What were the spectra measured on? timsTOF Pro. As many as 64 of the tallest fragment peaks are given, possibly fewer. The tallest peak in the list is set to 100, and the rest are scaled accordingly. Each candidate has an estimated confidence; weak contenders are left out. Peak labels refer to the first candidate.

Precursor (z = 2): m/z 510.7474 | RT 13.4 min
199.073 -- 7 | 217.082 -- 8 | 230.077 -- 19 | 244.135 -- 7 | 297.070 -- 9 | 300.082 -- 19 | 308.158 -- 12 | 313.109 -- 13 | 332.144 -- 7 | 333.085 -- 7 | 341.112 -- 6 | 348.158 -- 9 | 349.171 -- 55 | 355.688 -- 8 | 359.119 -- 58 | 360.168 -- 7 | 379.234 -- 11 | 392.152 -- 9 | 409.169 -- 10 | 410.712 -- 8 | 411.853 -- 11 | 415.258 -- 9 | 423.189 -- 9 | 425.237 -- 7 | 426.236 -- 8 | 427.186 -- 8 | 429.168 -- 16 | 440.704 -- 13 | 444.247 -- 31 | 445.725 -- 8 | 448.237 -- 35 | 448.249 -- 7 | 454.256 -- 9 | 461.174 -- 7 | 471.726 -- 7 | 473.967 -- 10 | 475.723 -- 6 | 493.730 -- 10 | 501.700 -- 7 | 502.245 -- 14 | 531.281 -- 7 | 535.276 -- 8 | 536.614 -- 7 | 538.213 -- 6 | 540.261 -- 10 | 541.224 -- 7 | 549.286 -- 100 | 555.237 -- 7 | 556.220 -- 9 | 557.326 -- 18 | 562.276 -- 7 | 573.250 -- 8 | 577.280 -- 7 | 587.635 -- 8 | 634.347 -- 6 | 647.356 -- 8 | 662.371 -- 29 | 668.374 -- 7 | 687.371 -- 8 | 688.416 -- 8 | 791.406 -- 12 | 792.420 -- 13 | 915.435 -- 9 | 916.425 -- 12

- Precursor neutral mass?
  It comes to 1019.480 Da, via (m/z − 1.00728) × 2.

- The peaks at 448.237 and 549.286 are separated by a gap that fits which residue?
  Gap of 101.049 observed, consistent with residue mass 101.048 for threonine (T).

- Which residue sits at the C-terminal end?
  The residue is serine (S).

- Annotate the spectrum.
  * 349.171 = y3
* 448.237 = y4
* 549.286 = y5
* 662.371 = y6
* 791.406 = y7
* 230.077 = b2
* 359.119 = b3
* 573.250 = b5
* 915.435 = b8
* 332.144 = y3-NH3
* 531.281 = y5-H2O
* 341.112 = b3-H2O
* 555.237 = b5-H2O
* 556.220 = b5-NH3
* 444.247 = TVKD internal

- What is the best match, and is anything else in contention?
    NDELTVKDS (confident, 99%)

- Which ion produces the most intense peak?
  The peak at m/z 549.286 is the ion y5, which here means the last 5 residues (TVKDS), charge 1+.

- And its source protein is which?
  Glyceraldehyde-3-phosphate dehydrogenase, cytosolic (GAPC1, P34922, Pisum sativum), residues 59 to 67; it is shared, with other genes numbering 4.

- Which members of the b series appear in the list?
  b2, b3, b5 and b8.